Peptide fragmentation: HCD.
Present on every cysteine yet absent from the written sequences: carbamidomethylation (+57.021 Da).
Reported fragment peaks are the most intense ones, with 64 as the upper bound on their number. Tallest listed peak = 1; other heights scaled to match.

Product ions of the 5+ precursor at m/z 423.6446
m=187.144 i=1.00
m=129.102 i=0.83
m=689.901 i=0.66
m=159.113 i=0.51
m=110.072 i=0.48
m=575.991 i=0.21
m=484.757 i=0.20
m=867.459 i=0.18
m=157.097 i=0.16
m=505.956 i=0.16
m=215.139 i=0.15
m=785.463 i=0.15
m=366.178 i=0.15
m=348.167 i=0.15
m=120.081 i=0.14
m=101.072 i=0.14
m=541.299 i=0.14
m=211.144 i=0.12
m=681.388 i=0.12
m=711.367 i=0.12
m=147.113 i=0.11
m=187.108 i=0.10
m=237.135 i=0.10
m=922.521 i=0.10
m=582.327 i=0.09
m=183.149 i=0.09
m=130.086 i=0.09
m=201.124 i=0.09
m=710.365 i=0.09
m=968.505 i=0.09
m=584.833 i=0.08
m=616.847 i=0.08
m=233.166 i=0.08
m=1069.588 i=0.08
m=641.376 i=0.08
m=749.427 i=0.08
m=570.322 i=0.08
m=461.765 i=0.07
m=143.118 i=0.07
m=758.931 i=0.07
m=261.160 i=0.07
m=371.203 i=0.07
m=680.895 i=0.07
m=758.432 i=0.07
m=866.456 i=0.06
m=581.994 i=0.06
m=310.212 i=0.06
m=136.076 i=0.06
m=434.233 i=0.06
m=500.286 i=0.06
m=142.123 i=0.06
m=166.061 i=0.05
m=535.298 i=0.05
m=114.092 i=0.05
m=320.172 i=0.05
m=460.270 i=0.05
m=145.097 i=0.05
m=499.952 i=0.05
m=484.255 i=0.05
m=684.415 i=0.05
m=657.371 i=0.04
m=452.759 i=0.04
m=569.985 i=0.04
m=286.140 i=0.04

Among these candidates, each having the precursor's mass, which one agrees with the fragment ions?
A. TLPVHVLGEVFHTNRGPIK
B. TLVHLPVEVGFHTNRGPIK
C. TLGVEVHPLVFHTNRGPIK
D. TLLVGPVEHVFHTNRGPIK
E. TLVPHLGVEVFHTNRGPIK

Result: C, TLGVEVHPLVFHTNRGPIK. The number of matched b and y ions is 9 for A, 8 for B, 15 for C, 9 for D and 9 for E.

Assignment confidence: 99%
Fragment ions:
110.07	imm H
120.08	imm F
129.10	y1-H2O
130.09	y1-NH3
147.11	y1
157.10	int(GV)
183.15	int(PL-CO)
187.14	a2
211.14	int(PL)
215.14	b2
237.14	int(VH)
286.14	int(GVE)
310.21	int(PLV)
348.17	int(EVH-H2O)
366.18	int(EVH)
452.76	y8-H2O 2+
460.27	y12 3+
461.77	y8 2+
505.96	y13 3+
535.30	y9 2+
581.99	y15 3+
582.33	y15 3+ iso1
584.83	y10 2+
641.38	y11 2+
680.90	y12-H2O 2+
681.39	y12-NH3 2+
684.42	y6
689.90	y12 2+
749.43	y13-H2O 2+
758.43	y13 2+
758.93	y13 2+ iso1
785.46	y7
922.52	y8
1069.59	y9